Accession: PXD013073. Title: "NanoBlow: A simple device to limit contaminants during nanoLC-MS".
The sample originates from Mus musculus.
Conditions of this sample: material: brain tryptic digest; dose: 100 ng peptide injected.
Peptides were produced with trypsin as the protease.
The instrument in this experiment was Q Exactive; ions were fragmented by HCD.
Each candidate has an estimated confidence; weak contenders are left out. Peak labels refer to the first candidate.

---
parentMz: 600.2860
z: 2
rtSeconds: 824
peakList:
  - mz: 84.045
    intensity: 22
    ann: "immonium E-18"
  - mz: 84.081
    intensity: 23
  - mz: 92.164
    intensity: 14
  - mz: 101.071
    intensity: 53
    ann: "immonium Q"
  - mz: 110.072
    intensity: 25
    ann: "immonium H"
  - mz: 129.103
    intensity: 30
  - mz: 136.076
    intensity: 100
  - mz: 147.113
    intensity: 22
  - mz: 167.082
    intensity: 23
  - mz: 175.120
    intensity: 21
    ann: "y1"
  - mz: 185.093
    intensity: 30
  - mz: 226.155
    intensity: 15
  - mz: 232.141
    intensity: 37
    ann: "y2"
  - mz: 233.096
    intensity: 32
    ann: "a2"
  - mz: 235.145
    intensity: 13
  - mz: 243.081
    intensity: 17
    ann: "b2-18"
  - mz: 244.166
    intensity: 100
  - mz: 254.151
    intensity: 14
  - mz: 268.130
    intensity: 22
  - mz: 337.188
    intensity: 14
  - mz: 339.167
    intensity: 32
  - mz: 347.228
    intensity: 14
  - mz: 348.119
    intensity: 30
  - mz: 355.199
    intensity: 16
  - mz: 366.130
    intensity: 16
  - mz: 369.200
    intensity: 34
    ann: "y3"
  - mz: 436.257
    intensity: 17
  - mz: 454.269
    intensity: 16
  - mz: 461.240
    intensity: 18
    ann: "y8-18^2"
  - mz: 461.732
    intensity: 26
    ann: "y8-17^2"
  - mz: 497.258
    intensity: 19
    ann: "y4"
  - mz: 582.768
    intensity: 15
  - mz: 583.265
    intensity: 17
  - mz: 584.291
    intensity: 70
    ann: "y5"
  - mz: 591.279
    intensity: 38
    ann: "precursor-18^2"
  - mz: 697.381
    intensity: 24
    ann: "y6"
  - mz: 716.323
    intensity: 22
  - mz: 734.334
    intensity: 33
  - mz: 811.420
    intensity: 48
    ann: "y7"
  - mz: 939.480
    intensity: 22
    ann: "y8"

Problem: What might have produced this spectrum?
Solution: EMQNLSQHGR (firm)

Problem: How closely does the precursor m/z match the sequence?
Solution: Calc. m/z 600.2829, error +5.1 ppm.

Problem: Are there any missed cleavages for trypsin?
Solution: No site was missed.

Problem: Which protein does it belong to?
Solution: Secretory carrier-associated membrane protein 1 (Scamp1, Q8K021), residues 107 to 116.

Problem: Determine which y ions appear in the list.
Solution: y1, y2, y3, y4, y5, y6, y7 and y8.